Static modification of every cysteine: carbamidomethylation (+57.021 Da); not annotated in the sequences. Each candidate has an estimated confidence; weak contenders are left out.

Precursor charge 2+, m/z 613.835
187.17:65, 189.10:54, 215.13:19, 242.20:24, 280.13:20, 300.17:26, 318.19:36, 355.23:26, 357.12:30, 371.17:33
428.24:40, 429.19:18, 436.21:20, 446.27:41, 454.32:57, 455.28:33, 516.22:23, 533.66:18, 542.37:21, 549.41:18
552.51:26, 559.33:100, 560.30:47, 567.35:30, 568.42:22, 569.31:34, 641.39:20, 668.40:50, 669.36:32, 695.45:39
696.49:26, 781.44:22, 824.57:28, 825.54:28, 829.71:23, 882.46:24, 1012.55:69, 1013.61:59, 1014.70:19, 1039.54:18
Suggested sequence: DVPSLGVLQEGL
Conf.: high, 99%
Alternatives: none in contention
Mods: none
Molecular formula: C54H91N13O19
Bonds covered: 6 of 11
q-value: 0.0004
From protein: Bromodomain adjacent to zinc finger domain protein 2A (BAZ2A, Q9UIF9)
Protein positions: 875-886
Taxon: Homo sapiens
Precursor neutral mass: 1225.655 Da
Residues whose order the peaks leave open: D1-V2, P3-G6, G11-L12
Annotation:
y(2)+ 189.10
y(3)+ 318.19
y(4)+ 446.27
y(5)+ 559.33
y(10)+ 1012.55
b(2)+ 215.13
b(6)+ 569.31
b(7)+ 668.40
b(8)+ 781.44
y(3)-H2O+ 300.17
y(4)-H2O+ 428.24
y(5)-NH3+ 542.37
y(6)-NH3+ 641.39
a(2)+ 187.17
a(4)+ 371.17
y(5)+ isotope 560.30

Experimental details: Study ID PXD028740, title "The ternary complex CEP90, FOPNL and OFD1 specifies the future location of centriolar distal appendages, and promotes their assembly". The sample originates from Homo sapiens. Experimental condition: strain: HEK293 Flp-In T-REx; material: centrosome-nucleus complexes; extract: streptavidin pull-down (BioID). Protease: trypsin. Note that the data were acquired on Orbitrap Fusion with CID fragmentation. Low-resolution MS/MS; allow 0.5 m/z on fragment masses.